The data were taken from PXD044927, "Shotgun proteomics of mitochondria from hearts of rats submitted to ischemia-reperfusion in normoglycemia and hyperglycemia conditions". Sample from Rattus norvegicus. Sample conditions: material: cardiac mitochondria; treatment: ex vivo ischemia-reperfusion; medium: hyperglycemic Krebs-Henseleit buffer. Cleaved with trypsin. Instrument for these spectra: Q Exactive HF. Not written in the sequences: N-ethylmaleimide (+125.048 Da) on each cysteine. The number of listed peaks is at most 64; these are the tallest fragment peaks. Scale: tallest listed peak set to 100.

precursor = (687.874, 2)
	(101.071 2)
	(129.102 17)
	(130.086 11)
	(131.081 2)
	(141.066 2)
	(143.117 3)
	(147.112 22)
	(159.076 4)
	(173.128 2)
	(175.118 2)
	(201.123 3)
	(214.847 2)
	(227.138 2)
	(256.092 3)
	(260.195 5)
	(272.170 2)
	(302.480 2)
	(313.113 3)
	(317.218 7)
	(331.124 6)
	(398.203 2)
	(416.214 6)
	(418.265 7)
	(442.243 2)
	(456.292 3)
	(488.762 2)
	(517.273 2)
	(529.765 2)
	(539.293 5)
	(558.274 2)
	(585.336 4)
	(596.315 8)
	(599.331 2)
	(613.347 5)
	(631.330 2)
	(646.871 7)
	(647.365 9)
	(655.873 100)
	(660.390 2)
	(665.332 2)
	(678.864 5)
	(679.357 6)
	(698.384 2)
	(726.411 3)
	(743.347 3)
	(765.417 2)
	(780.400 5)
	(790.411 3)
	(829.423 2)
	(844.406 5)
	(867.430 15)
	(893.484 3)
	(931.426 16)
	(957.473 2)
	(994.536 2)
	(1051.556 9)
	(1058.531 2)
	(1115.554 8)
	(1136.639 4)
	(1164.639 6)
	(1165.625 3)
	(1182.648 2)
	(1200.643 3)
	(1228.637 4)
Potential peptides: {"ISVREPM[Oxidation]QTGIK": "99%"}
Molecular formula: C58H103N17O19S
Calculated monoisotopic mass: 1373.7337 Da
Bond coverage: 9 of 11
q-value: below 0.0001
Order not shown by the fragments: V3-R4, P6-M7
Fragment ions:
	(101.071 2) imm Q
	(129.102 17) y1-H2O
	(130.086 11) y1-NH3
	(131.081 2) n/a
	(141.066 2) n/a
	(143.117 3) n/a
	(147.112 22) y1
	(159.076 4) n/a
	(173.128 2) a2
	(175.118 2) n/a
	(201.123 3) b2
	(214.847 2) n/a
	(227.138 2) n/a
	(256.092 3) n/a
	(260.195 5) y2
	(272.170 2) n/a
	(302.480 2) n/a
	(313.113 3) n/a
	(317.218 7) y3
	(331.124 6) n/a
	(398.203 2) n/a
	(416.214 6) n/a
	(418.265 7) y4
	(442.243 2) n/a
	(456.292 3) b4
	(488.762 2) n/a
	(517.273 2) n/a
	(529.765 2) b9^2
	(539.293 5) n/a
	(558.274 2) b10^2
	(585.336 4) b5
	(596.315 8) n/a
	(599.331 2) y11-CH4SO^2
	(613.347 5) n/a
	(631.330 2) y11^2
	(646.871 7) n/a
	(647.365 9) n/a
	(655.873 100) parent-CH4SO^2
	(660.390 2) n/a
	(665.332 2) n/a
	(678.864 5) parent-H2O^2
	(679.357 6) parent-NH3^2
	(698.384 2) n/a
	(726.411 3) y7-CH4SO
	(743.347 3) n/a
	(765.417 2) n/a
	(780.400 5) n/a
	(790.411 3) y7
	(829.423 2) b7
	(844.406 5) n/a
	(867.430 15) n/a
	(893.484 3) b8-CH4SO
	(931.426 16) n/a
	(957.473 2) b8
	(994.536 2) b9-CH4SO
	(1051.556 9) b10-CH4SO
	(1058.531 2) b9
	(1115.554 8) b10
	(1136.639 4) n/a
	(1164.639 6) b11-CH4SO
	(1165.625 3) n/a
	(1182.648 2) n/a
	(1200.643 3) a11
	(1228.637 4) b11